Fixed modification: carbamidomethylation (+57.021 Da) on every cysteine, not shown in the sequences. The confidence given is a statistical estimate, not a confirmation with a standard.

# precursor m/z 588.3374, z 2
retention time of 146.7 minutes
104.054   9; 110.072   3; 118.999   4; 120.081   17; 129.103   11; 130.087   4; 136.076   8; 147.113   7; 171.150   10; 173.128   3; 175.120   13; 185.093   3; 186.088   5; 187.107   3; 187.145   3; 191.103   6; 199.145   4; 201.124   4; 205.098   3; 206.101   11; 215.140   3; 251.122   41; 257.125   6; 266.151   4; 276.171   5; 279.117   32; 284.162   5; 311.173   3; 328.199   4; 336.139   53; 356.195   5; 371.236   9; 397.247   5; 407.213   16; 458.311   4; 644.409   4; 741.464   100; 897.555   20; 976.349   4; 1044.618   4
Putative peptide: MFGVPSVIVAR
P(correct): 99%
PTMs: none
Molecular formula: C54H90N14O13S
Matched intensity: 73%
Bonds covered: 7 of 10
Taxon: Homo sapiens
Neutral mass: 1174.660 Da
Residues the ladder does not order: S6-V7, I8-A10
Assignments:
* 104.054 = immonium M
* 120.081 = immonium F
* 175.120 = y1
* 185.093 = internal-PS
* 187.107 = internal-SV
* 205.098 = internal-FG
* 251.122 = a2
* 266.151 = internal-VPS-H2O
* 279.117 = b2
* 284.162 = internal-VPS
* 328.199 = y3-NH3
* 336.139 = b3
* 371.236 = y7 2+
* 397.247 = internal-PSVI
* 458.311 = y4
* 644.409 = y6
* 741.464 = y7
* 897.555 = y9
* 1044.618 = y10

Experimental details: The sample analysed here came from Homo sapiens. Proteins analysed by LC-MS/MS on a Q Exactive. Conditions of this sample: method: Q Exactive, LC-MS/MS. Fragmentation used: HCD.